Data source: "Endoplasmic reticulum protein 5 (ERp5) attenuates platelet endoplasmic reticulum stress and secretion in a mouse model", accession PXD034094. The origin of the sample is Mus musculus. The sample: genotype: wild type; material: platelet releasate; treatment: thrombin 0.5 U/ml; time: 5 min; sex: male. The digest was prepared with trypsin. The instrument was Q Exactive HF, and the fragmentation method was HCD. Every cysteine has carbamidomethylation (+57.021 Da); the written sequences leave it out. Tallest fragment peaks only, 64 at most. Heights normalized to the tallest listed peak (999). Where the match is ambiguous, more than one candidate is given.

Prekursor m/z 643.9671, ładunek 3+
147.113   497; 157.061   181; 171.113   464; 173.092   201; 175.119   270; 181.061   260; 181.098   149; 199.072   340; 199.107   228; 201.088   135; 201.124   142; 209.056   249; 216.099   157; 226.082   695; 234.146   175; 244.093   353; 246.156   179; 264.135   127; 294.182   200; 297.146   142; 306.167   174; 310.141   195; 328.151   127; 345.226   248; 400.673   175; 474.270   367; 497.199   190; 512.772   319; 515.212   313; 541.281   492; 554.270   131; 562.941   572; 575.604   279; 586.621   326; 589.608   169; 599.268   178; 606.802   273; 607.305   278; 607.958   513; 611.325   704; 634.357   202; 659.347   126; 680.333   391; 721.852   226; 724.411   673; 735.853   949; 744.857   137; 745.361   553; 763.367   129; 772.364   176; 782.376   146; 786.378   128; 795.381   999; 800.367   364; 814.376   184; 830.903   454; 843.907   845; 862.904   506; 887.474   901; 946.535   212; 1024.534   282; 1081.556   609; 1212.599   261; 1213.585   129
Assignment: ENPTT(fo)FMGHYLHEVAR [fairly high]
Modified residues: formylation on T5
Chemical formula: C85H124N24O26S
Monoisotopic mass: 1928.8839 Da
Error: -2.3 ppm
Share of listed intensity explained: 60%
Backbone bonds with an ion: 14 of 15
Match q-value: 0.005
Protein match: Albumin (Alb, P07724)
Location: 153-168
Protein's organism: Mus musculus
Observed mass: 1928.879 Da
Order taken from the database: E1-N2
Peak assignments: {"y1": 175.119, "y2": 246.156, "y3": 345.226, "y4": 474.270, "y5": 611.325, "y5 2+": 306.167, "y6": 724.411, "y7": 887.474, "y8": 1024.534, "y8 2+": 512.772, "y9": 1081.556, "y9 2+": 541.281, "y10": 1212.599, "y10 2+": 606.802, "y11 2+": 680.333, "y12 2+": 744.857, "y13 2+": 795.381, "y14 2+": 843.907, "y14 3+": 562.941, "b2": 244.093, "y12-H2O 2+": 735.853, "y13-H2O 2+": 786.378, "b2-H2O": 226.082, "a2": 216.099, "int. VA": 171.113, "int. PT-H2O": 181.098, "int. PT": 199.107, "int. PTT(fo)-H2O": 310.141, "int. PTT(fo)": 328.151, "y10 2+ isotope": 607.305}